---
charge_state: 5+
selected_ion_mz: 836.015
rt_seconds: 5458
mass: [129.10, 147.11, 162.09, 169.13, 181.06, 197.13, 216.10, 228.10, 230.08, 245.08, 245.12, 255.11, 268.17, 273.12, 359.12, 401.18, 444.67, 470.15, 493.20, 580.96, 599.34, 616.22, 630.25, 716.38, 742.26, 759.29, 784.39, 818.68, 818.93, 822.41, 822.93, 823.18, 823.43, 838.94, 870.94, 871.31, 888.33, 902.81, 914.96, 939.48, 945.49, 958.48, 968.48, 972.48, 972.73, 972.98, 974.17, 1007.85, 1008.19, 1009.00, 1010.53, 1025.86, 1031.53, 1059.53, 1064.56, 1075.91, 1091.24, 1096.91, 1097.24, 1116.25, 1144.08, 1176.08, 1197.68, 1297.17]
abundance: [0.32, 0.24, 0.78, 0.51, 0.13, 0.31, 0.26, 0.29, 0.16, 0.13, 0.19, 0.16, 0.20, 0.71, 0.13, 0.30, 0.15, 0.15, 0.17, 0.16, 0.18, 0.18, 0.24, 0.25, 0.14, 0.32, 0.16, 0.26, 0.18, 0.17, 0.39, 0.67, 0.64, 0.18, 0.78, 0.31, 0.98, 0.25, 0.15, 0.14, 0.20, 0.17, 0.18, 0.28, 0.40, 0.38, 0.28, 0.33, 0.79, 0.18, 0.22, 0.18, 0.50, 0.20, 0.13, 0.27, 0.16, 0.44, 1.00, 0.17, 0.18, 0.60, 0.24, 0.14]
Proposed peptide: (cam)-SQQNDEEPVATSQLLKPHTTSSPPDM(ox)SPFFLRQYVK
Confidence: 35%
Other possibilities: none
Observed mass: 4175.039 Da
Peak labels:
m/z 129.10: y1-H2O
m/z 147.11: y1
m/z 245.12: a2
m/z 255.11: b2-H2O
m/z 268.17: int. PVA
m/z 273.12: b2
m/z 359.12: int. NDE
m/z 401.18: b3
m/z 580.96: y14³⁺
m/z 599.34: y9²⁺
m/z 630.25: b5
m/z 716.38: y11²⁺
m/z 742.26: b6-NH3
m/z 759.29: b6
m/z 784.39: y20³⁺
m/z 822.41: y13²⁺
m/z 838.94: y14-CH4SO²⁺
m/z 870.94: y14²⁺
m/z 871.31: b7-NH3
m/z 888.33: b7
m/z 974.17: y25³⁺
m/z 1007.85: y26³⁺
m/z 1008.19: y26³⁺ M+1
m/z 1031.53: y27³⁺
m/z 1064.56: y28³⁺
m/z 1096.91: y29³⁺
m/z 1097.24: y29³⁺ M+1
m/z 1144.08: y20-CH4SO²⁺
m/z 1176.08: y20²⁺
m/z 1197.68: y9

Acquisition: The peptides come from proteins digested with trypsin. Run on Orbitrap Exploris 480, fragmented with HCD.